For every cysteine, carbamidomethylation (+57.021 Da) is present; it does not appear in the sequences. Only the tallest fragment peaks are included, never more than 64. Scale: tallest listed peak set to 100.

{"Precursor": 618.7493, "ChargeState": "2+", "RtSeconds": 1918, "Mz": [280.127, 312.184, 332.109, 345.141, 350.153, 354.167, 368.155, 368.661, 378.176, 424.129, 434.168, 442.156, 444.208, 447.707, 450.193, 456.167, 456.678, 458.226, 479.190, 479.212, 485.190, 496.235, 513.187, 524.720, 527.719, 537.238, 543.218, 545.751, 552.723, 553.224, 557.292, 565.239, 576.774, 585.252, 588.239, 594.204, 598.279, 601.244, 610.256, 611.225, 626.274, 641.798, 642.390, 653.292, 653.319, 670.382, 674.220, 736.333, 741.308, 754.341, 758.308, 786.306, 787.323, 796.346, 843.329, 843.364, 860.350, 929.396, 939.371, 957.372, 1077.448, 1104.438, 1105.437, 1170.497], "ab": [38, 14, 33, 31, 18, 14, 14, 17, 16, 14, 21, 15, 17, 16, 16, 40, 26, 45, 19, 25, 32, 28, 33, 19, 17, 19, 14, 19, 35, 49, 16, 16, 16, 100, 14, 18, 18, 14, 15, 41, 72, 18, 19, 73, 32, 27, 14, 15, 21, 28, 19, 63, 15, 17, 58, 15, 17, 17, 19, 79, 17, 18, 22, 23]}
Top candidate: GHTCGLCGNFN
Estimated confidence: very high, 99%
Modified residues: only the fixed ones
Matched intensity: 36%
Backbone bonds with an ion: 7 of 10
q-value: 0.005
Precursor neutral mass: 1235.484 Da
Specificity: one end was not made by the enzyme
Fragment matches: y_2 = 280.127, y_4-NH3 = 434.168, b_4 = 456.167, b_9(2+) = 479.190, b_5 = 513.187, b_10(2+) = 552.723, y_5-NH3 = 594.204, a_6 = 598.279, y_5 = 611.225, b_6 = 626.274, a_7 = 758.308, b_7 = 786.306, b_8 = 843.329, b_9-H2O = 939.371, b_9 = 957.372, b_10 = 1104.438, b_10 13C = 1105.437

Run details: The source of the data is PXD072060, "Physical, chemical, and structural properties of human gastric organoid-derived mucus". The study covers Homo sapiens and Sus scrofa domesticus. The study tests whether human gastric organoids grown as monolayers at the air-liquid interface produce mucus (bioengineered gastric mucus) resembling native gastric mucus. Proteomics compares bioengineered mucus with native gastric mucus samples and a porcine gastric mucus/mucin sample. Protease for the digest: trypsin. The instrument was Bruker Daltonics timsTOF series.